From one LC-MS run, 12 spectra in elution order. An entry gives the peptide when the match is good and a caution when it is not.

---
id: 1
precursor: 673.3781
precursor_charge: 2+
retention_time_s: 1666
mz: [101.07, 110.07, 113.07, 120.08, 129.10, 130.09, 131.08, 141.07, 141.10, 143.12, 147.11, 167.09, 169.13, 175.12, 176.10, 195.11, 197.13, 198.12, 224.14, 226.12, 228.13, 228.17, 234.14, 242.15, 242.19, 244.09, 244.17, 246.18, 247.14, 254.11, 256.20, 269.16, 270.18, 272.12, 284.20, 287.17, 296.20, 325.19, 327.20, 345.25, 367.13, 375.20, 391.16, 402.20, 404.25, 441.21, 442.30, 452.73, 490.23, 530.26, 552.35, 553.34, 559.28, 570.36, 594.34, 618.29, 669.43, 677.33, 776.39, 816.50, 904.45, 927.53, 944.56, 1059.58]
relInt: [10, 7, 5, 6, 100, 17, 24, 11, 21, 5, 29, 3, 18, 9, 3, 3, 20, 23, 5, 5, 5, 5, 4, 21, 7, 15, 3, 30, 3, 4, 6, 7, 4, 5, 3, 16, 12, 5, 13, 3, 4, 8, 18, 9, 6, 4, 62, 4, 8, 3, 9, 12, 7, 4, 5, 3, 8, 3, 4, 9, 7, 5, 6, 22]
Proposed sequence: (cam)-TKDQFVQPVVK [90%]
Monoisotopic mass: 1344.7402 Da | Explained intensity: 76% | Source protein: Osmotically-inducible putative lipoprotein OsmE (osmE, P0ADB2)
Annotated peaks:
101.07  immonium Q
120.08  immonium F
129.10  y1-H2O+
130.09  y1-NH3+
131.08  a1+
147.11  y1+
169.13  internal PV-CO
197.13  internal PV
198.12  internal QP-CO
226.12  internal QP
228.13  internal VQ
228.17  y2-H2O+
244.09  internal DQ
246.18  y2+
247.14  internal FV
269.16  b2-H2O+
287.17  b2+
296.20  internal PVV
325.19  internal VQP
345.25  y3+
375.20  internal QFV
391.16  internal DQF
402.20  b3+
442.30  y4+
452.73  b7++
490.23  internal DQFV
530.26  b4+
553.34  y5-NH3+
570.36  y5+
594.34  y10++
669.43  y6+
677.33  b5+
776.39  b6+
816.50  y7+
904.45  b7+
927.53  y8-NH3+
944.56  y8+
1059.58  y9+

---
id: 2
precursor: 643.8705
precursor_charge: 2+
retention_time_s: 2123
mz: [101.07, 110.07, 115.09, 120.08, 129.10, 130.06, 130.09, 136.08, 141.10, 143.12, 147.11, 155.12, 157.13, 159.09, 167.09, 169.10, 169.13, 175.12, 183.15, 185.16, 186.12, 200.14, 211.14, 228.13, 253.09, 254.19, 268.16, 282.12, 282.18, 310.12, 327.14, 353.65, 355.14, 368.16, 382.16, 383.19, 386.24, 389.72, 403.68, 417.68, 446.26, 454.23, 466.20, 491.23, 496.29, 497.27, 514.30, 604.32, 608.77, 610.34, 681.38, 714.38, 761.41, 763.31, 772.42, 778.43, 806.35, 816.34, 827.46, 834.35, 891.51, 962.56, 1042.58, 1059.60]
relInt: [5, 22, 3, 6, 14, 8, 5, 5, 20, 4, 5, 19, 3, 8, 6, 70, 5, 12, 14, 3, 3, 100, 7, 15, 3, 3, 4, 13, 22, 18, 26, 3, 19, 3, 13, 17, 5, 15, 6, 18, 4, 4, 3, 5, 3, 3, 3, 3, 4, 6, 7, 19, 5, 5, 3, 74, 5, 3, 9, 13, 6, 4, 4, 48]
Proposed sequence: (cam)-GIPALPAGGAHIR [65%]
Annotated peaks:
110.07  immonium H
141.10  internal PA-CO
169.10  internal PA
175.12  y1+
183.15  internal IP-CO
200.14  a2+
211.14  internal IP
228.13  b2+
282.18  internal IPA
389.72  y8++
446.26  y9++
491.23  internal PAGGAH
610.34  y6+
681.38  y7+
761.41  y8-NH3+
778.43  y8+
891.51  y9+
962.56  y10+
1042.58  y11-NH3+
1059.60  y11+

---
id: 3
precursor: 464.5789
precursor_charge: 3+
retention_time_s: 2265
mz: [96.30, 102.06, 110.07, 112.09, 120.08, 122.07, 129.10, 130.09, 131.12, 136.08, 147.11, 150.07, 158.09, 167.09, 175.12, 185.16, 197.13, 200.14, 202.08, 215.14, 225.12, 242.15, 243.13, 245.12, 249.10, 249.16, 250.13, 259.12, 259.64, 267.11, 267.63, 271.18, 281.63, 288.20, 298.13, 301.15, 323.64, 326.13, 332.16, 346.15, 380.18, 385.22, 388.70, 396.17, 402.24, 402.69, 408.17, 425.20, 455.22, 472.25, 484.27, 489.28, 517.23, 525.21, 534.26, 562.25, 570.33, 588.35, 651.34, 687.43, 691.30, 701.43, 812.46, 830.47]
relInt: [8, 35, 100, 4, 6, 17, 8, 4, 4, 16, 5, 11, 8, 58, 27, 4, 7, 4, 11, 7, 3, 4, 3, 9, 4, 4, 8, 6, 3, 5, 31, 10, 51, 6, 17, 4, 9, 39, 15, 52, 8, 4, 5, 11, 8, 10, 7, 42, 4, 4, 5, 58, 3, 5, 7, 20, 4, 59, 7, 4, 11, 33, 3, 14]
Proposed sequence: (cam)-HMVHELVSNLR [50%] / H(cam)MVHELVSNLR [20%]
Annotated peaks (first sequence):
102.06  immonium E
110.07  immonium H
112.09  immonium R-NH3
158.09  y1-NH3+
167.09  a1+
175.12  y1+
202.08  internal SN
215.14  internal EL-CO
225.12  internal EL-H2O
243.13  internal EL
249.10  internal HE-H2O
267.11  internal HE
271.18  y2-NH3+
281.63  b4++
288.20  y2+
298.13  a2+
301.15  internal VSN
326.13  b2+
346.15  b5++
385.22  y3-NH3+
402.24  y3+
402.69  b6++
425.20  b3+
472.25  y4-NH3+
484.27  y8++
489.28  y4+
534.26  a4+
562.25  b4+
570.33  y5-H2O+
588.35  y5+
691.30  b5+
701.43  y6+
812.46  y7-H2O+
830.47  y7+

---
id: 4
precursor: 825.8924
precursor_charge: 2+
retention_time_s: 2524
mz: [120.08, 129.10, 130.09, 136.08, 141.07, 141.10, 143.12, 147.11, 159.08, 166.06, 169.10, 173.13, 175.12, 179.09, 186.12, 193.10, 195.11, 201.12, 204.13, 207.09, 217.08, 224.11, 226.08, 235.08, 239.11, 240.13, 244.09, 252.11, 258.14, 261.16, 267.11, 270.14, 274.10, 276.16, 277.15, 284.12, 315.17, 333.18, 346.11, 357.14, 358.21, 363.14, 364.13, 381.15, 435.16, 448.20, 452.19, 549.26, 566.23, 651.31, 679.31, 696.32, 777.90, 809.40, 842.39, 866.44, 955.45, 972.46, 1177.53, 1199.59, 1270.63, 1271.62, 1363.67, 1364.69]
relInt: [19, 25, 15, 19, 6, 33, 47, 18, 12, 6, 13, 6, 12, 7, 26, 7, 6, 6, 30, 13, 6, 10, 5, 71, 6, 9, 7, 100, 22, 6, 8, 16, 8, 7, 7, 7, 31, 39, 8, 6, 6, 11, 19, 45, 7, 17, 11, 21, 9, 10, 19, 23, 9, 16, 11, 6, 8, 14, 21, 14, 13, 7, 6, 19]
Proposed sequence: NHEAGGIYLFTDE(cam)K [65%] / NHEAGGIYLFTD(cam)EK [10%]
Annotated peaks (first sequence):
120.08  immonium F
129.10  y1-H2O+
130.09  y1-NH3+
136.08  immonium Y
147.11  y1+
217.08  internal TD
224.11  a2+
235.08  b2-NH3+
239.11  internal HE-CO
252.11  b2+
267.11  internal HE
277.15  internal IY
315.17  y2-H2O+
333.18  y2+
363.14  b3-H2O+
364.13  b3-NH3+
381.15  b3+
435.16  b4-NH3+
448.20  y3+
452.19  b4+
549.26  y4+
566.23  b6+
679.31  b7+
696.32  y5+
809.40  y6+
842.39  b8+
955.45  b9+
972.46  y7+
1199.59  y10+
1270.63  y11+

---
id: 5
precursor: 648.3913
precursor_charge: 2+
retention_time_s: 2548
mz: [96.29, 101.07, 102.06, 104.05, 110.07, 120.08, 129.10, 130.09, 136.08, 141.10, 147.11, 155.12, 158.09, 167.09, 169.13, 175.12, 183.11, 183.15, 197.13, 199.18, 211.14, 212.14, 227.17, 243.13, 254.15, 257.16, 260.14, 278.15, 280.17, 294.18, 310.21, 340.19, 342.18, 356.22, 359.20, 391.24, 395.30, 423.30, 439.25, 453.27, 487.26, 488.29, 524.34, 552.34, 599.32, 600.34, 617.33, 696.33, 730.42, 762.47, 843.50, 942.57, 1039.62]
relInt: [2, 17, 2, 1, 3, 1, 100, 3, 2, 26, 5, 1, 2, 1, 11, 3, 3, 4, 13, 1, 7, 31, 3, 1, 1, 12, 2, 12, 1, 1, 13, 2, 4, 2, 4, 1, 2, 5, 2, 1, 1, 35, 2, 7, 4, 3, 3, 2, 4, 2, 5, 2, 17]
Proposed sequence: (cam)-AKPVLLEPIMK [70%]
Annotated peaks:
101.07  a1+
102.06  immonium E
104.05  immonium M
129.10  y1-H2O+
130.09  y1-NH3+
147.11  y1+
257.16  b2+
260.14  y2-H2O+
278.15  y2+
310.21  internal PVL
340.19  internal LEP
342.18  internal PIM
356.22  internal LLE
391.24  y3+
423.30  internal PVLL
453.27  b8++
488.29  y4+
552.34  internal PVLLE
599.32  y5-H2O+
617.33  y5+
730.42  y6+
843.50  y7+
942.57  y8+
1039.62  y9+

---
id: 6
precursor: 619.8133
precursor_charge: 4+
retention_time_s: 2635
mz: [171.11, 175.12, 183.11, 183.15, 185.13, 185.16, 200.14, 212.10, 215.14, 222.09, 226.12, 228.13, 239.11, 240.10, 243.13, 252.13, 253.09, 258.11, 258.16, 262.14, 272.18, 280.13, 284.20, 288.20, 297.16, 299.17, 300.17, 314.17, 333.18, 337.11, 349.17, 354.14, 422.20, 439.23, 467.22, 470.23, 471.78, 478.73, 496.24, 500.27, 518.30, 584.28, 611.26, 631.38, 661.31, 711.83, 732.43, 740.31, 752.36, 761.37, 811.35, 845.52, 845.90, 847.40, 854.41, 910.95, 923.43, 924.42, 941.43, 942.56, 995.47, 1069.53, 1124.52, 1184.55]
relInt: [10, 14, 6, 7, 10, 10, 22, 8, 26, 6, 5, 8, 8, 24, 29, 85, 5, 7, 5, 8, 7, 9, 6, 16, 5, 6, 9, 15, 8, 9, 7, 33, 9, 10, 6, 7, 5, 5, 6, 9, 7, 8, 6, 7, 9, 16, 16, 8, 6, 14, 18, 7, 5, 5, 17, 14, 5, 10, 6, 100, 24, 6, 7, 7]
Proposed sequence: EQNIAVLWVTHDKDEINHADK via the M+1 peak [99%]
Monoisotopic mass: 2474.2190 Da | Explained intensity: 26% | Source protein: Probable iron export ATP-binding protein FetA (fetA, P77279)
Annotated peaks:
240.10  b2-H2O+
258.11  b2+
262.14  y2+
284.20  internal IAV
299.17  internal NIA
333.18  y3+
354.14  b3-H2O+
467.22  b4-H2O+
470.23  y4+
584.28  y5+
661.31  y11++
711.83  y12++
752.36  y13-H2O++
761.37  y13++
854.41  y14++
910.95  y15++
923.43  y8-H2O+
941.43  y8+
1069.53  y9+
1184.55  y10+

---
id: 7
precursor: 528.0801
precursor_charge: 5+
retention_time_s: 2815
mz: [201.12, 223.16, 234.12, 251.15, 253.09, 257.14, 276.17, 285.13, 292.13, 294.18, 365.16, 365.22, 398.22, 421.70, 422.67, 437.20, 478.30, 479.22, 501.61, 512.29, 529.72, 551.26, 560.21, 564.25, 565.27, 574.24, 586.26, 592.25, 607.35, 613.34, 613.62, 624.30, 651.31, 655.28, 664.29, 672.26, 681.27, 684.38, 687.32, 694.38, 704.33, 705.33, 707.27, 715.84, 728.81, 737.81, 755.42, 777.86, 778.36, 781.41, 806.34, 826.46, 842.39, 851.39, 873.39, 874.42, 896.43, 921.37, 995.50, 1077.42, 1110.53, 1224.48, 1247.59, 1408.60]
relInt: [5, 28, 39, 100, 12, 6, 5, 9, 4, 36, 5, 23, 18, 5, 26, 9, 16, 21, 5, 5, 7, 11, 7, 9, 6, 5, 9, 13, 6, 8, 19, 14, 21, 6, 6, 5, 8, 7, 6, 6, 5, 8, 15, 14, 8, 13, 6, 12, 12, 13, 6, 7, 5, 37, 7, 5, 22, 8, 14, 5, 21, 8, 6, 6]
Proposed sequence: YELH(cam)HHVQITDPAIVAAATLSHR [10%] / YELHH(cam)HVQITDPAIVAAATLSHR [10%] / YELHHH(cam)VQITDPAIVAAATLSHR [10%] / (cam)-YELHHHVQITDPAIVAAATLSHR [5%]
Annotated peaks (first sequence):
512.29  y4+
551.26  b8++
613.34  y5+
684.38  y6+
715.84  b11++
755.42  y7+
826.46  y8+

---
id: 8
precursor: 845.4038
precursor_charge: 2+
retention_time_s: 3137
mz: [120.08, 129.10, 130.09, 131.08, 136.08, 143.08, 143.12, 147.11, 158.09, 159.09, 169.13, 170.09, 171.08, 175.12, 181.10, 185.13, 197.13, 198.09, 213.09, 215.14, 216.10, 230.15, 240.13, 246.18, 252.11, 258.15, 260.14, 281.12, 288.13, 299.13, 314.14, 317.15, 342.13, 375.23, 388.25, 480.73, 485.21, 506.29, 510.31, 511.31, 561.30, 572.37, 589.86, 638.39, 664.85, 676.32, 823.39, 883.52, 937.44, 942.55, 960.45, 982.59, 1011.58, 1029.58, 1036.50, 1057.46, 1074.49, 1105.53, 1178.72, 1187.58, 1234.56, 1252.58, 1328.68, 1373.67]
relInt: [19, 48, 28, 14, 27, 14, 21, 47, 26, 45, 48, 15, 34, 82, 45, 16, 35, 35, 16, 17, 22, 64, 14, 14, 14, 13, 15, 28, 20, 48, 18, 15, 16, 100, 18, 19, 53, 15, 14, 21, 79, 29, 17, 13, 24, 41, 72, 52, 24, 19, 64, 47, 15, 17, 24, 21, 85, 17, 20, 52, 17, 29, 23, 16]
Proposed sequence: (cam)-ASTWLNHFDADSLR [70%]
Annotated peaks:
120.08  immonium F
158.09  y1-NH3+
159.09  immonium W
175.12  y1+
198.09  b2-H2O+
216.10  b2+
252.11  internal NH
260.14  internal TW-CO
288.13  internal TW
299.13  b3-H2O+
317.15  b3+
375.23  y3+
480.73  y8++
485.21  b4-H2O+
561.30  y5+
676.32  y6+
823.39  y7+
960.45  y8+
1057.46  y9-NH3+
1074.49  y9+
1187.58  y10+
1373.67  y11+

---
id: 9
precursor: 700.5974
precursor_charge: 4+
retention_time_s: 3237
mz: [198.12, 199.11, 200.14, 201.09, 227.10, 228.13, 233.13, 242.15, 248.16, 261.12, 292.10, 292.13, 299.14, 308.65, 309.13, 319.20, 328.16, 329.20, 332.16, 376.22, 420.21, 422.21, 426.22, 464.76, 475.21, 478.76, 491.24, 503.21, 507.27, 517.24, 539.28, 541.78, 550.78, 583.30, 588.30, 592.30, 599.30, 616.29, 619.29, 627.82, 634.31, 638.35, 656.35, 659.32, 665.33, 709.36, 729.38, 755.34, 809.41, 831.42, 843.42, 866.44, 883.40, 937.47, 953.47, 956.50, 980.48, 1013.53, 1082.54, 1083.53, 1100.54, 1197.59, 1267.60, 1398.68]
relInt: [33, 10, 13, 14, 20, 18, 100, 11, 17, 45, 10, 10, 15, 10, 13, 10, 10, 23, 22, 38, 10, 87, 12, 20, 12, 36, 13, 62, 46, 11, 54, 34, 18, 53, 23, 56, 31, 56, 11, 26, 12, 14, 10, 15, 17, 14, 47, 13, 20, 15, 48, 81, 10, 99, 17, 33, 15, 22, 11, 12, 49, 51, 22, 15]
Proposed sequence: (cam)-NHGHIINIGSTAGSWPYAGGNVYGATK [70%]
Annotated peaks:
200.14  internal IN-CO
228.13  internal IN
233.13  internal PY-CO
248.16  y2+
261.12  internal PY
292.10  b2-NH3+
292.13  internal YAG
308.65  b5++
309.13  b2+
319.20  y3+
328.16  internal GGNV
332.16  internal PYA
376.22  y4+
422.21  b7++
475.21  a4+
478.76  b8++
503.21  b4+
507.27  b9++
539.28  y5+
541.78  b10-H2O++
550.78  b10++
588.30  a5+
592.30  b11-H2O++
599.30  y12++
616.29  b5+
627.82  b12-H2O++
638.35  y6+
665.33  b13++
729.38  b6+
809.41  y8+
843.42  b7+
866.44  y9+
937.47  y10+
956.50  b8+
1013.53  b9+
1082.54  b10-H2O+
1083.53  b10-NH3+
1197.59  y12+
1267.60  b25-H2O++
1398.68  b14-H2O+

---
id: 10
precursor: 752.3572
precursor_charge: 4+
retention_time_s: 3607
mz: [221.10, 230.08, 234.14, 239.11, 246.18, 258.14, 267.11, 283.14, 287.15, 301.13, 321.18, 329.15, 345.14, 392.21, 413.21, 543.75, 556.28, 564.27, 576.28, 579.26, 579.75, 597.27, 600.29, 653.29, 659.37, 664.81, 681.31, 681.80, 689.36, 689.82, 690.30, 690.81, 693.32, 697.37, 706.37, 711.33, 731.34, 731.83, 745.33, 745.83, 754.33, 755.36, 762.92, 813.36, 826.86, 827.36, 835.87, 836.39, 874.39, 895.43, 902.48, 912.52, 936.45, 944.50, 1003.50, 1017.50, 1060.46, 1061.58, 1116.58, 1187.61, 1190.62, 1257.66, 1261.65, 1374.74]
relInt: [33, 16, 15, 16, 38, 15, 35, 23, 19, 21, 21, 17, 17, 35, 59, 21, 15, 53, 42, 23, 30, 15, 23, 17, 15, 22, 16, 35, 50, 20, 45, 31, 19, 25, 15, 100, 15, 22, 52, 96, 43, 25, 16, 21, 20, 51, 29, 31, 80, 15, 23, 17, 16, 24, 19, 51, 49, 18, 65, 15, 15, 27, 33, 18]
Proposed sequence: QWHETLHDQFGQYFAVDNVLYHEK via the M+2 peak [90%]
Monoisotopic mass: 3003.3940 Da | Explained intensity: 47% | Source protein: Polyamine aminopropyltransferase (speE, P66834)
Annotated peaks:
230.08  internal DN
239.11  internal HE-CO
258.14  y2-H2O+
267.11  internal HE
287.15  a2+
301.13  internal YH
329.15  internal VDN
413.21  y3+
576.28  y4+
579.26  b9-H2O++
579.75  b9-NH3++
653.29  b10-NH3++
681.31  b11-H2O++
681.80  b11-NH3++
689.36  y5+
690.30  b11++
745.33  b12-H2O++
745.83  b12-NH3++
754.33  b12++
826.86  b13-H2O++
827.36  b13-NH3++
835.87  b13++
902.48  y7+
1017.50  y8+
1116.58  y9+
1187.61  y10+

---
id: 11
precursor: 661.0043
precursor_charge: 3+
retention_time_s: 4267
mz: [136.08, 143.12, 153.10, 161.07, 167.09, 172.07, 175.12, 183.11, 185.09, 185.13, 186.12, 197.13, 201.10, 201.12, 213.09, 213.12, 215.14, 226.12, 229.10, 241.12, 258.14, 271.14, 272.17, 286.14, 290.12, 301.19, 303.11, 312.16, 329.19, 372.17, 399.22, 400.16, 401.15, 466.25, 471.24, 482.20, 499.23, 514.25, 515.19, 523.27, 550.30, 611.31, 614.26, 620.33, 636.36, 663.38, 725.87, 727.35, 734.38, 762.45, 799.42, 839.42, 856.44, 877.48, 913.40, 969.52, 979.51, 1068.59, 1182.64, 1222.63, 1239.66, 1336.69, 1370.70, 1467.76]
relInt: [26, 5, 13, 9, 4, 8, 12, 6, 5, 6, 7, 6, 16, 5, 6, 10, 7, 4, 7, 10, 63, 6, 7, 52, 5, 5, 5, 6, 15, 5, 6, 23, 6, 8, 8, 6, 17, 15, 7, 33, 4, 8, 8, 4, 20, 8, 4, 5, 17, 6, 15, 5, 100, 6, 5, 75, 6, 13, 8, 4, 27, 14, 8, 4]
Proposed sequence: (cam)-VEIDPMGNVLGYIGHGPR [70%]
Annotated peaks:
136.08  immonium Y
172.07  internal GN
175.12  y1+
185.09  internal DP-CO
201.10  internal PM-CO
213.09  internal DP
229.10  internal PM
258.14  a2+
271.14  internal GNV
272.17  y2+
286.14  b2+
303.11  internal MGN
312.16  y3-NH3+
329.19  y3+
399.22  b3+
400.16  internal PMGN
466.25  y4+
499.23  internal PMGNV
514.25  b4+
523.27  y5+
620.33  y12++
636.36  y6+
725.87  y14-NH3++
734.38  y14++
799.42  y7+
839.42  y8-NH3+
856.44  y8+
913.40  b8+
969.52  y9+
1068.59  y10+
1182.64  y11+
1222.63  y12-NH3+
1239.66  y12+
1370.70  y13+
1467.76  y14+

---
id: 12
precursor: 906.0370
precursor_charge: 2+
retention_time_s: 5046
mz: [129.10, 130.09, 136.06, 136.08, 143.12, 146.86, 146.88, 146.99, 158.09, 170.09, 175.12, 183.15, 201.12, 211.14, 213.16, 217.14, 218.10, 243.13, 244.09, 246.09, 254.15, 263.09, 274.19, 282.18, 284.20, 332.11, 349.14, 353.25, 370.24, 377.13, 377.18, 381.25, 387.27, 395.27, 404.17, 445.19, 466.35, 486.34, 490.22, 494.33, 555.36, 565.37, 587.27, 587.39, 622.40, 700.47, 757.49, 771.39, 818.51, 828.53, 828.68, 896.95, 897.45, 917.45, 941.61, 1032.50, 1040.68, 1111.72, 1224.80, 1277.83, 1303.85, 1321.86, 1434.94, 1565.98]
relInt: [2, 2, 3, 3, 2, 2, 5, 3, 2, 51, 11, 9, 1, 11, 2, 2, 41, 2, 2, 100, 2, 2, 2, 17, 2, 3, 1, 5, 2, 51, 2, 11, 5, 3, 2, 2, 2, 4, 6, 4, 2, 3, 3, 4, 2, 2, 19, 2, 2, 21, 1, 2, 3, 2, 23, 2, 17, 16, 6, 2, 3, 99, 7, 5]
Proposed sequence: (cam)-GMMLPLAVLAGLTVLVR [75%]
Annotated peaks:
158.09  y1-NH3+
175.12  y1+
183.15  internal LP-CO
201.12  internal TV
211.14  internal LP
213.16  internal VL
218.10  a2+
246.09  b2+
263.09  internal MM
274.19  y2+
282.18  internal PLA
284.20  internal LAV
349.14  a3+
370.24  y3-NH3+
377.13  b3+
381.25  internal PLAV
387.27  y3+
395.27  internal LPLA
486.34  y4+
490.22  b4+
494.33  internal PLAVL
565.37  internal PLAVLA
587.27  b5+
587.39  y5+
700.47  y6+
757.49  y7+
771.39  b7+
828.53  y8+
941.61  y9+
1040.68  y10+
1111.72  y11+
1224.80  y12+
1303.85  y13-H2O+
1321.86  y13+
1434.94  y14+
1565.98  y15+

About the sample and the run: Source species: Escherichia coli. Digestion enzyme: trypsin. Acquisition details: instrument Q Exactive, fragmentation HCD.